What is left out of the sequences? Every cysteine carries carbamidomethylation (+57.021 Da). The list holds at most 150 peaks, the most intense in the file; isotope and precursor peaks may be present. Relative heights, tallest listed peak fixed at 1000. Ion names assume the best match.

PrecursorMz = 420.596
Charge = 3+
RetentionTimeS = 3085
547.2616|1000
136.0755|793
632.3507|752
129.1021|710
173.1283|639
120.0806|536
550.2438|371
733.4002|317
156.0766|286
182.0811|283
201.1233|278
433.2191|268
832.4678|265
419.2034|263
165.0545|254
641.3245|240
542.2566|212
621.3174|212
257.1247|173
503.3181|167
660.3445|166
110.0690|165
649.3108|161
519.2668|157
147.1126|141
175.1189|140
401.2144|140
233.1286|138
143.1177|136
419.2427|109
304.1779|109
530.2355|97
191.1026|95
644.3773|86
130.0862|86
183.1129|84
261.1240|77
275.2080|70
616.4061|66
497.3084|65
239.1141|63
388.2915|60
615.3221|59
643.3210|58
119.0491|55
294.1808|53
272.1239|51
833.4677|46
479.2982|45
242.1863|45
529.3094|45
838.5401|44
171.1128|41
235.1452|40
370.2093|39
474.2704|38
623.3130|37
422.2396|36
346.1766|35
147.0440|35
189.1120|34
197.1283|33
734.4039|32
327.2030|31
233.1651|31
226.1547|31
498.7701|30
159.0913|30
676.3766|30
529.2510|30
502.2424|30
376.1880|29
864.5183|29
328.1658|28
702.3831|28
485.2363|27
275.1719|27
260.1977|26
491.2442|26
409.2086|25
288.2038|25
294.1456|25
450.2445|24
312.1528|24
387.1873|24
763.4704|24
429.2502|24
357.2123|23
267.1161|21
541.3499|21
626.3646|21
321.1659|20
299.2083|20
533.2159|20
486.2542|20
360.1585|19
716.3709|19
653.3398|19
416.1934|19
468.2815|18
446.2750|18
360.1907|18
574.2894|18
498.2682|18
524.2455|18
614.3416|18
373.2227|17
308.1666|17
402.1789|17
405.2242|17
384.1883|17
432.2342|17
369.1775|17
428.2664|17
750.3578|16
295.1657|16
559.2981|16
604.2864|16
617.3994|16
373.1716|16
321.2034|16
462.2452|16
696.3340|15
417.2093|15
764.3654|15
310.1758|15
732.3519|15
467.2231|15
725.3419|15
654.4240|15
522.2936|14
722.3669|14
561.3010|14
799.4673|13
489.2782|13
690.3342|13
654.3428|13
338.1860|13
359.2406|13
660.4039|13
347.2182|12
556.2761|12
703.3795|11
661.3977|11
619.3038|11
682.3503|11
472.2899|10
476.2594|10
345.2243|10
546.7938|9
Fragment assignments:
  147.1126 y(1)
  275.2080 y(2)
  388.2915 y(3)
  503.3181 y(4)
  616.4061 y(5)
  763.4704 y(6)
  864.5183 y(7)
  171.1128 b(2)
  299.2083 b(3)
  497.3084 b(5)
  644.3773 b(6)
  129.1021 y(1)-H2O
  130.0862 y(1)-NH3
  479.2982 b(5)-H2O
  626.3646 b(6)-H2O
  143.1177 a(2)
  120.0806 immonium F
Candidate: GIKPTFIDLKK 0.90
Explained intensity: 18% | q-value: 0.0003 | Precursor neutral mass: 1258.766 Da

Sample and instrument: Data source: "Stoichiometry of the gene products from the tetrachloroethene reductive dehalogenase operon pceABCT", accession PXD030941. Digestion protease: trypsin. Run on Orbitrap Exploris 480.